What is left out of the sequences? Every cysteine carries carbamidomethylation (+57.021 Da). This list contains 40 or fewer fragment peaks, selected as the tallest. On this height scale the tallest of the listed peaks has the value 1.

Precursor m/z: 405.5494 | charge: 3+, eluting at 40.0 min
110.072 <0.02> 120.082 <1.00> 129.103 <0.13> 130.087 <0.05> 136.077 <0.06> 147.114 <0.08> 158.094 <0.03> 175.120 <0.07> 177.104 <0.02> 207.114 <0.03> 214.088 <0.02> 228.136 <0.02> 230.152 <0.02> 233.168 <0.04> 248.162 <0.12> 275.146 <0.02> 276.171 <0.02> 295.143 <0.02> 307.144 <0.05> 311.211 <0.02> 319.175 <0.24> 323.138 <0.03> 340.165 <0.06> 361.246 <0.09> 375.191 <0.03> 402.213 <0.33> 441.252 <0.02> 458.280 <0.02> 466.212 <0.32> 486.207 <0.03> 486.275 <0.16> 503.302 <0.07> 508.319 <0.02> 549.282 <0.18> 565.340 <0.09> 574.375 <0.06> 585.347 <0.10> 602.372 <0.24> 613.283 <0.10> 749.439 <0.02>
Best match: KFLNVFM(+15.99)SGR
Match confidence: high
Modifications: oxidation on M7 | Theoretical neutral mass: 1213.6278 Da | Mass error: -1.1 ppm | Explained intensity: 74% | Protein match: C-Jun-amino-terminal kinase-interacting protein 1 (MAPK8IP1, Q9UQF2) | Location: 459-468 | Neutral mass: 1213.626 Da | Order taken from the database: K1-F2, L3-N4, S8-G9
Explained peaks: y1 (175.120), y3 (319.175), y4 (466.212), y5 (613.283), y5++ (307.144), b2 (276.171), b4 (503.302), b5 (602.372), b6 (749.439), y1-NH3 (158.094), y4-CH4SO (402.213), y5-CH4SO (549.282), y5-CH4SO++ (275.146), b4-NH3 (486.275), b5-NH3 (585.347), a5 (574.375), int(LN) (228.136), F immonium (120.082)

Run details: The material is from Homo sapiens. The protease here was trypsin. Which fragmentation method? HCD.